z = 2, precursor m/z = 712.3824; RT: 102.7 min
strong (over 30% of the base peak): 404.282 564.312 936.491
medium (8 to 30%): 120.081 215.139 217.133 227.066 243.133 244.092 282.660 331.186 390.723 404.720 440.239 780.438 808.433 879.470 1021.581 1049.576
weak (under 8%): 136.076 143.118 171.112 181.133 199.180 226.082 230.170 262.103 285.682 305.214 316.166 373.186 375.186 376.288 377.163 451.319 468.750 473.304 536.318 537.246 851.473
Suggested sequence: (tmtpro)-VC(cam)PFAGILEN 0.99
Theoretical neutral mass: 1422.7502 Da
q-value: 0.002
Protein's organism: Homo sapiens
Specificity: one end was not made by the enzyme
Annotated peaks: immonium F = 120.08; internal GI-CO = 143.12; internal GI = 171.11; internal LE-CO = 215.14; internal LE = 243.13; y2-H2O = 244.09; y2 = 262.10; whole tag = 305.21; internal PFA = 316.17; internal PFAG = 373.19; y3 = 375.19; a1 = 376.29; b1 = 404.28; a2 = 536.32; b2 = 564.31; a4 = 780.44; b4 = 808.43; a5 = 851.47; b5 = 879.47; b6 = 936.49; a7 = 1021.58; b7 = 1049.58

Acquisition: This sample is of Homo sapiens origin. Cleavage enzyme: trypsin. Fragmentation was carried out by HCD, with Orbitrap Exploris 480 as the instrument.